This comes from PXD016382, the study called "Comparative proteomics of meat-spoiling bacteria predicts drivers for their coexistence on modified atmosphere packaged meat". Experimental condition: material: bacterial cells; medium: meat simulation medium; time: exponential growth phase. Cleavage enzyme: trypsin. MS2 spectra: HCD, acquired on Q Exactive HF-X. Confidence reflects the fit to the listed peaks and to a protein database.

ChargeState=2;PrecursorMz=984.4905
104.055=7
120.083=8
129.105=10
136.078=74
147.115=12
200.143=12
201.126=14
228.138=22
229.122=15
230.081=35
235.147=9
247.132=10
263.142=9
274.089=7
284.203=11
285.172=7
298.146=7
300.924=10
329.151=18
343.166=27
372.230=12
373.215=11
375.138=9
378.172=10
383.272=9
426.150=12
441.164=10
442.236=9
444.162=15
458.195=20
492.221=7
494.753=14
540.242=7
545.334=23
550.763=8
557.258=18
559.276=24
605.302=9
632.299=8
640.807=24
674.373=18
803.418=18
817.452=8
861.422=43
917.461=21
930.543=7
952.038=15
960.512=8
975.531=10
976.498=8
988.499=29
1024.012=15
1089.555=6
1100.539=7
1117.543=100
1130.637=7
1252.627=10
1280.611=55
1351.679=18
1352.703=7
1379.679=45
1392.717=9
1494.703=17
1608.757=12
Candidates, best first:
#1 RQFIEENAEYVDNLDI | very strong
Theoretical neutral mass: 1966.9272 Da; Mass error: +19.9 ppm; Matched intensity: 69%; Cleavages seen: 11 of 15; Protein match: DNA gyrase subunit B (gyrB, A0A1D2L125); Location: 631-646; Species: Brochothrix thermosphacta; Measured neutral mass: 1966.966 Da; Order not fixed by the main ion series: R1-Q2, F3-E5, D15-I16
Fragment ions:
- y2 +DI, 247.132
- b2 +RQ, 285.172
- b5 +FIE, 674.373
- b6 +E, 803.418
- b7 +N, 917.461
- b8 +A, 988.499
- b8(2+), 494.753
- b9 +E, 1117.543
- b9(2+), 559.276
- b10 +Y, 1280.611
- b10(2+), 640.807
- b11 +V, 1379.679
- b12 +D, 1494.703
- b13 +N, 1608.757
- b14(2+) +L, 861.422
- y2-H2O, 229.122
- b9-NH3(2+), 550.763
- b10-NH3(2+), 632.299
- a9, 1089.555
- a11, 1351.679
- NL-CO internal, 200.143
- NL internal, 228.138
- DN internal, 230.081
- YV-CO internal, 235.147
- YV internal, 263.142
- VDN internal, 329.151
- DNL internal, 343.166
- YVD internal, 378.172
- VDNL internal, 442.236
- DNLD internal, 458.195
- immonium F, 120.083
- immonium Y, 136.078